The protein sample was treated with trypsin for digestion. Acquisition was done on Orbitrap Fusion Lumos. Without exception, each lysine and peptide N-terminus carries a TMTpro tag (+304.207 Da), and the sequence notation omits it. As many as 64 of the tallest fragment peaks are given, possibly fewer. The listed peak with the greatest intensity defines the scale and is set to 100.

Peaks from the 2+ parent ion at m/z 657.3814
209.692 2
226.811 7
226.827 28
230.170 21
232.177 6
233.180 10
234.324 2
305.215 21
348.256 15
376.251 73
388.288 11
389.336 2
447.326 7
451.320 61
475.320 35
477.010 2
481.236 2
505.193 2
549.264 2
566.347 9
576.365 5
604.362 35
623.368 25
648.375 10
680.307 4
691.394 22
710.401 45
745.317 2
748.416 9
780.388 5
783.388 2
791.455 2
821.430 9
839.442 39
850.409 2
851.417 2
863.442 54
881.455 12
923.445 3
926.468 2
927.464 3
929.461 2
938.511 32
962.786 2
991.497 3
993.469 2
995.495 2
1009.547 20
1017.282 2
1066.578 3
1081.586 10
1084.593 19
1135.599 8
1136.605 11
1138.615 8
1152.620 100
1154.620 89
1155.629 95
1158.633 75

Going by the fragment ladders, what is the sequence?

Precursor m/z 657.3814, charge 2+, neutral mass 1312.748 Da.

y-ion ladder, read starting at the C-terminus, from H2O plus a proton (19.018):
y1 451.320: +432.302 = K(+304.21)
y2 566.347: +115.027 = D
y3 623.368: +57.021 = G
y4 710.401: +87.033 = S
y5 839.442: +129.041 = E
y6 938.511: +99.069 = V
Interval from the last y ion to the full peptide (MH+): 375.24 = A with the terminal +304.21

b series from the N-terminal end, starting value H+ (1.007):
b1 376.251: +375.244 = A with the terminal +304.21
b2 475.320: +99.069 = V
b3 604.362: +129.042 = E
b4 691.394: +87.032 = S
b5 748.416: +57.022 = G
b6 863.442: +115.026 = D
(MH+ - H2O) less the final b ion: 432.30 = K(+304.21)

The sequence assigned to this spectrum is AVESGDK, and its computed mass is 1312.748 Da.

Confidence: very strong, 99%
Peak identities: 451.320 y1, 566.347 y2, 623.368 y3, 710.401 y4, 839.442 y5, 938.511 y6, 376.251 b1, 475.320 b2, 604.362 b3, 691.394 b4, 748.416 b5, 863.442 b6, 821.430 y5-H2O, 348.256 a1, 447.326 a2, 576.365 a3, 648.375 precursor-H2O++, 305.215 intact tag